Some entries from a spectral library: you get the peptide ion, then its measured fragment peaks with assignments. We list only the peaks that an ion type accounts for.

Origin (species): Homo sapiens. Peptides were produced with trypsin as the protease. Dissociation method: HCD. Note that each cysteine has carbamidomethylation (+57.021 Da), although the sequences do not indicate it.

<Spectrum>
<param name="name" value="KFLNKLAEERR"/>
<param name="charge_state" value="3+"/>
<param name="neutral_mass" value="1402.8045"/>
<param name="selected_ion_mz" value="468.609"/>
<mzs>101.108 112.087 120.081 166.114 175.119 230.635 233.165 243.145 258.160 259.144 261.160 276.171 331.220 387.217 425.911 451.265 460.262 462.607 462.934 499.773 508.286 556.316 564.828 629.357 629.851 638.363 660.342 756.402 773.428</mzs>
<intensities>3 3 8 10 17 13 4 3 3 4 2 3 7 3 5 6 3 2 37 3 17 5 58 2 9 100 3 2 2</intensities>
<label>"a1" "imm. R-NH3" "imm. F" "y2++" "y1" "y3++" "int. FL-CO" "b4-H2O++" "b2-H2O" "b2-NH3" "int. FL" "b2" "y2" "y6++" "y10+++" "y7++" "y3" "precursor-H2O+++" "precursor-NH3+++" "y8-NH3++" "y8++" "y9-NH3++" "y9++" "y10-H2O++" "y10-NH3++" "y10++" "y5" "y6-NH3" "y6"</label>
</Spectrum>
Confidence in the match: confident

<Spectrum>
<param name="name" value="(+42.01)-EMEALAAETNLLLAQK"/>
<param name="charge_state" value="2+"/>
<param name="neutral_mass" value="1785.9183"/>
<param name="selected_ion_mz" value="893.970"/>
<mzs>101.071 102.056 129.102 130.087 144.066 147.113 201.087 258.144 275.106 275.172 285.091 303.101 329.182 346.208 414.134 432.143 459.293 485.171 503.181 572.381 616.262 900.558 1029.599 1100.636 1171.670</mzs>
<intensities>11 16 13 11 11 15 14 18 45 13 45 42 15 38 46 100 43 33 62 20 18 12 12 27 25</intensities>
<label>"imm. Q" "imm. E" "y1-H2O" "y1-NH3" "a1" "y1" "int. EA" "y2-NH3" "a2" "y2" "b2-H2O" "b2" "y3-NH3" "y3" "b3-H2O" "b3" "y4" "b4-H2O" "b4" "y5" "b5" "y8" "y9" "y10" "y11"</label>
</Spectrum>
Confidence in the match: confident

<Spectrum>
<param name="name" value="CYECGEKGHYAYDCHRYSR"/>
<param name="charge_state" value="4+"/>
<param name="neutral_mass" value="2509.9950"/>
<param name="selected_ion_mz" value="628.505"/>
<mzs>102.055 110.072 133.043 136.076 175.119 296.106 324.101 439.706 453.144 509.890 571.594 578.752 614.271 624.004 624.252 624.501 633.617 686.961 695.801 729.975 764.329 764.832 784.329 792.841 856.888 949.924</mzs>
<intensities>8 9 26 19 10 100 22 40 15 10 11 10 33 26 56 52 26 61 40 71 8 9 32 27 8 11</intensities>
<label>"imm. E" "imm. H" "a1" "imm. Y" "y1" "a2" "b2" "y6++" "b3" "y11+++" "y13+++" "y8++" "y9++" "precursor-H2O++++" "precursor-NH3++++" "precursor-NH3++++ M+1" "y15+++" "y16+++" "y10++" "y17+++" "y11++" "y11++ M+1" "y18+++" "y12++" "y13++" "y15++"</label>
</Spectrum>
Confidence in the match: confident